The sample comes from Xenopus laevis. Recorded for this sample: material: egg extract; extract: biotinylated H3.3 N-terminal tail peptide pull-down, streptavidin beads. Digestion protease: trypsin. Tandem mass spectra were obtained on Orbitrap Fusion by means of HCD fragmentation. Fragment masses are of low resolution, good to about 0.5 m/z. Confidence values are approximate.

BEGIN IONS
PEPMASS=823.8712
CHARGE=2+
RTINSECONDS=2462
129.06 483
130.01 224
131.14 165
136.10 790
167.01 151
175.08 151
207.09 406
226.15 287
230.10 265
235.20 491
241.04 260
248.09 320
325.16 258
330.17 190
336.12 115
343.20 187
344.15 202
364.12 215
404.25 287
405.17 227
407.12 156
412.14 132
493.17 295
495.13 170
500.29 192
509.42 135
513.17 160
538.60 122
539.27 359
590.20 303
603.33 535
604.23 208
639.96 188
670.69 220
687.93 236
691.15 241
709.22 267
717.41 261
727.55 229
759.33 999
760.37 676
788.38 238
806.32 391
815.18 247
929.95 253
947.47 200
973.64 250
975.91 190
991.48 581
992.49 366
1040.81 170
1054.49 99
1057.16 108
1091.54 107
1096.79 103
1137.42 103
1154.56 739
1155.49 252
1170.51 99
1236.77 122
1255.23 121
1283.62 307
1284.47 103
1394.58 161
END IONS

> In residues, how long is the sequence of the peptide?
It contains 14 residues.

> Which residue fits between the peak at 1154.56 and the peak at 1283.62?
Peak-to-peak difference 129.06; matches glutamate (E), residue mass 129.04.

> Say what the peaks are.
1154.56 (y(10)); 991.48 (y(9)); 235.20 (b(2)); 129.06 (y(1)-H2O); 207.09 (a(2)); 992.49 (y(9) 13C); 248.09 (y(2)); 1283.62 (y(11)); 590.20 (y(5)); 493.17 (b(4)); 404.25 (y(4)); 230.10 (y(2)-H2O); 1155.49 (y(10) 13C); 364.12 (b(3)); 330.17 (y(3)-NH3); 1394.58 (y(12)-H2O); 336.12 (a(3)); 1284.47 (y(11) 13C)

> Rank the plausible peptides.
YAEEYGNETWGVTK
ID confidence: very high, 99%